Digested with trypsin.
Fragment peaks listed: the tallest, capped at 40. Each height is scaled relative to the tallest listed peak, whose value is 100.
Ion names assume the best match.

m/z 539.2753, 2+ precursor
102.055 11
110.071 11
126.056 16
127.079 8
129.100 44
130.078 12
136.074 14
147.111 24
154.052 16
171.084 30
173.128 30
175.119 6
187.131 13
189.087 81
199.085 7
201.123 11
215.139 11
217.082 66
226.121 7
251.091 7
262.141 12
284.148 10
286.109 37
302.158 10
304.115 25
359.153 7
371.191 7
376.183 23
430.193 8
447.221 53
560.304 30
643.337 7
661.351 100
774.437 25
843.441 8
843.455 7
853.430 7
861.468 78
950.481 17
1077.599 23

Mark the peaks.
147.11,y(1)
262.14,y(2)
376.18,y(3)
447.22,y(4)
560.30,y(5)
661.35,y(6)
774.44,y(7)
861.47,y(8)
217.08,b(2)
304.12,b(3)
359.15,y(3)-NH3
430.19,y(4)-NH3
643.34,y(6)-H2O
843.46,y(8)-H2O
189.09,a(2)
173.13,int SI-CO
201.12,int SI
215.14,int IT
102.06,immonium E

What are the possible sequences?
SESITIANDK (99%)

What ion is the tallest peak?
What appears at m/z 661.351 is y(6), namely the last 6 residues (TIANDK), charge 1+.

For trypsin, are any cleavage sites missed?
No missed cleavages.

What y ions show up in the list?
y1, y2, y3, y4, y5, y6, y7 and y8.

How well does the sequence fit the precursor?
By calculation the m/z is 539.2748, which means an error of +1.0 ppm.